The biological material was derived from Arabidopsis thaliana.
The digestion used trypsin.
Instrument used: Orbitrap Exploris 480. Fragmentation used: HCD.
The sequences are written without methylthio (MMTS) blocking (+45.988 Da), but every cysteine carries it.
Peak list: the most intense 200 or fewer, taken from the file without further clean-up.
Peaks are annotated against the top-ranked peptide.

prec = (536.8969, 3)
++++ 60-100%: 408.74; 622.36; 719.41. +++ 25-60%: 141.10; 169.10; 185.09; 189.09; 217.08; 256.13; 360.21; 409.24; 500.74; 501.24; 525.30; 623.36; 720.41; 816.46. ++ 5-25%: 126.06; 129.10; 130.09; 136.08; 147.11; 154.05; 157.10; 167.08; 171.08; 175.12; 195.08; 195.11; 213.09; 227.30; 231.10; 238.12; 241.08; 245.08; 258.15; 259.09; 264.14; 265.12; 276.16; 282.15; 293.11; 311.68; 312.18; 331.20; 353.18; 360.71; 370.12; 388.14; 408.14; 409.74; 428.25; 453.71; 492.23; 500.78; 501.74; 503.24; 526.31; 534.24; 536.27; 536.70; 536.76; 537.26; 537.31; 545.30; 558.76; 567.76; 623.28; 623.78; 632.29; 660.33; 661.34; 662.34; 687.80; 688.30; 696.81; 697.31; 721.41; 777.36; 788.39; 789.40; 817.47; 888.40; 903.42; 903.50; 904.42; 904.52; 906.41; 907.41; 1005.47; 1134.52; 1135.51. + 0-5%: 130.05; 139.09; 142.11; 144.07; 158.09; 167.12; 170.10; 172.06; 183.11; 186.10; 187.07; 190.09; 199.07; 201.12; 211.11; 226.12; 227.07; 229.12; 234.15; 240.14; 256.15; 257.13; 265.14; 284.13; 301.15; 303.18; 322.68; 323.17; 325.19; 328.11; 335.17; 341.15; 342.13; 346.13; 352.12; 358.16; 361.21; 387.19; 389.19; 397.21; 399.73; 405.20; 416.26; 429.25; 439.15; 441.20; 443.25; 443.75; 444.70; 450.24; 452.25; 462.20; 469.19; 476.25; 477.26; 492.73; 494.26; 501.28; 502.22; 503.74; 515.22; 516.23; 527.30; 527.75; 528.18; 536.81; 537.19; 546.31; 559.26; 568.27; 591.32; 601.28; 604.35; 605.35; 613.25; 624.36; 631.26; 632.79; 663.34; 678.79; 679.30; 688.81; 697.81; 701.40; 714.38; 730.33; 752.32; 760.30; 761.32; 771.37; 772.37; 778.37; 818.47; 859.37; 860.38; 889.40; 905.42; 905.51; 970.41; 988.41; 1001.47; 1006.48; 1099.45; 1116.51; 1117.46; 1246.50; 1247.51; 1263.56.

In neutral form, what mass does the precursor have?
Using (m/z − 1.00728) × 3, the mass is 1607.669 Da.

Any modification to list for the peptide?
The answer is no.

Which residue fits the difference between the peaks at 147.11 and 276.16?
The gap is 129.05, which matches glutamate (E), residue mass 129.04.

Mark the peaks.
189.09 -> a2 | 217.08 -> b2 | 906.41 -> y7 | 129.10 -> y1-H2O | 687.80 -> y11-H2O++ | 147.11 -> y1 | 696.81 -> y11++ | 1005.47 -> y8 | 777.36 -> y6 | 558.76 -> y9-H2O++ | 130.09 -> y1-NH3 | 276.16 -> y2 | 1134.52 -> y9 | 370.12 -> EEE-H2O internal | 632.29 -> y10++ | 258.15 -> y2-H2O | 662.34 -> y5 | 688.30 -> y11-H2O++ 13C | 503.24 -> y8++ | 907.41 -> y7 13C | 388.14 -> EEE internal | 697.31 -> y11++ 13C | 567.76 -> y9++ | 623.28 -> y10-H2O++ | 623.78 -> y10-H2O++ 13C | 888.40 -> y7-H2O | 534.24 -> y4 | 453.71 -> y7++ | 190.09 -> a2 13C | 1006.48 -> y8 13C | 405.20 -> y3 | 632.79 -> y10++ 13C | 444.70 -> y7-H2O++ | 752.32 -> y12-H2O++ | 503.74 -> y8++ 13C | 761.32 -> y12++ | 387.19 -> y3-H2O | 778.37 -> y6 13C | 568.27 -> y9++ 13C | 559.26 -> y9-H2O++ 13C | 389.19 -> y6++ | 688.81 -> y11-H2O++ 13C2 | 199.07 -> b2-H2O | 889.40 -> y7-H2O 13C | 697.81 -> y11++ 13C2 | 516.23 -> y4-H2O | 502.22 -> EDKE internal | 346.13 -> b3 | 328.11 -> b3-H2O | 663.34 -> y5 13C | 1263.56 -> y10 | 1116.51 -> y9-H2O | 358.16 -> EEV internal

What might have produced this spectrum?
SEEEEVEDKEEEK
Estimated confidence: confident, 99%

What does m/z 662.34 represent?
The ion y5 accounts for m/z 662.34: the last 5 residues (KEEEK), charge 1+.

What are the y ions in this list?
y1, y2, y3, y4, y5, y6, y7, y8, y9, y10, y11 and y12.